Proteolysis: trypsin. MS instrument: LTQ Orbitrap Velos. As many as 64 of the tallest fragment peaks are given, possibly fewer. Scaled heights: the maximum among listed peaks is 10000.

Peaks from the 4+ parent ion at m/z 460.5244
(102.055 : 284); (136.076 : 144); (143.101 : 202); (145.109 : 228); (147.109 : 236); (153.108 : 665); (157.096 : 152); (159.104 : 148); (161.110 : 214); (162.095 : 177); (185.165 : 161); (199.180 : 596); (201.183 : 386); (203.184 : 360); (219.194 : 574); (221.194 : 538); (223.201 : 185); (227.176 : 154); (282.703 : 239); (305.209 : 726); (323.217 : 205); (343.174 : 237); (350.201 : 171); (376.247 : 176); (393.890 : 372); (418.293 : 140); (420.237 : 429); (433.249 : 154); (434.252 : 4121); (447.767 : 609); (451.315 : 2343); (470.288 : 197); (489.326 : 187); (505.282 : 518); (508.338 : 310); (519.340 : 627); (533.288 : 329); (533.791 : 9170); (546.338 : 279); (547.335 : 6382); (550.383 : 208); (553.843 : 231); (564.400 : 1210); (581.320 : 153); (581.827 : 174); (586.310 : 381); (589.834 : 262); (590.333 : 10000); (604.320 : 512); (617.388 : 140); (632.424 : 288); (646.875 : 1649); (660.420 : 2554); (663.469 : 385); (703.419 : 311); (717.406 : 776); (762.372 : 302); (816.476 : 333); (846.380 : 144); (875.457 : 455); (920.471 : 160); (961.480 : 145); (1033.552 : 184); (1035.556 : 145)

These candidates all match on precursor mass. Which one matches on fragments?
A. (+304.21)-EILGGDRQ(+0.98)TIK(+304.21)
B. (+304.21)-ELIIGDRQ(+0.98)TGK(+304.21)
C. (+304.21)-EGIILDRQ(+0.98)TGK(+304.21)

Candidate B.

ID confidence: secure
Peak assignments: 102.055 imm E; 199.180 internal-LI-CO; 227.176 internal-LI; 305.209 cleaved tag; 393.890 y8^3+; 434.252 b1; 447.767 y5^2+; 451.315 y1; 505.282 y6^2+; 508.338 y2; 519.340 a2; 533.791 y7^2+; 547.335 b2; 581.320 y8-H2O^2+; 581.827 y8-NH3^2+; 590.333 y8^2+; 632.424 a3; 646.875 y9^2+; 660.420 b3; 703.419 y10^2+